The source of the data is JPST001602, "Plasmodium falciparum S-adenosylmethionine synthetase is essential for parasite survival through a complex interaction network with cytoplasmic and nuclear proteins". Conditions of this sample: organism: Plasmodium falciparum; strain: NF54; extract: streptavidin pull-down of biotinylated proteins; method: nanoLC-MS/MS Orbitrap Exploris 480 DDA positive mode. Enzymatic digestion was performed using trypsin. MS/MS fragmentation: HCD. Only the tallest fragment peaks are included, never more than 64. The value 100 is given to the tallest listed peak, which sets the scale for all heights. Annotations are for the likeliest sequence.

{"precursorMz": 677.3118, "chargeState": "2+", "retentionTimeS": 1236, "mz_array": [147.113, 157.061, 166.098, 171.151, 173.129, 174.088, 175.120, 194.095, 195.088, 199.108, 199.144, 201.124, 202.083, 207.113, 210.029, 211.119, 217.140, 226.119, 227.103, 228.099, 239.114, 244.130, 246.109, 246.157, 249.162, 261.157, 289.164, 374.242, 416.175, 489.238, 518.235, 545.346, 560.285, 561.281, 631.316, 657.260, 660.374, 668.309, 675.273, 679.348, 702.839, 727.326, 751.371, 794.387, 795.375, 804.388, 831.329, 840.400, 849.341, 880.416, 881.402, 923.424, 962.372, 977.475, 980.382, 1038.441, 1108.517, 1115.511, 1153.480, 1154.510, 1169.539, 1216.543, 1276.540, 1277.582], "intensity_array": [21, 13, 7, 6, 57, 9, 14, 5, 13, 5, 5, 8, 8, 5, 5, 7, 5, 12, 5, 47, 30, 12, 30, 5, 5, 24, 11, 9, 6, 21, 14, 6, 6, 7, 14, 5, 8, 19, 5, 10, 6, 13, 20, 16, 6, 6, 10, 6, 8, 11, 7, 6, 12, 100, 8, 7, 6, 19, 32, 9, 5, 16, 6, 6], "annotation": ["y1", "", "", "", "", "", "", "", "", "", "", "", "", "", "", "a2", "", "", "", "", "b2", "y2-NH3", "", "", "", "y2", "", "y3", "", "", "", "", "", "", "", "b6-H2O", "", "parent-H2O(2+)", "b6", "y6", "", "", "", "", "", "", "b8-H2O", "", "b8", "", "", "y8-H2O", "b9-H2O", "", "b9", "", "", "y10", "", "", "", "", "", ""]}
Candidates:
  HTSSFDSSMLNK, 0.99
PTMs: none
Chemical formula: C56H88N16O21S
Precursor error: +4.4 ppm
Order not shown by the fragments: H1-T2, S3-D6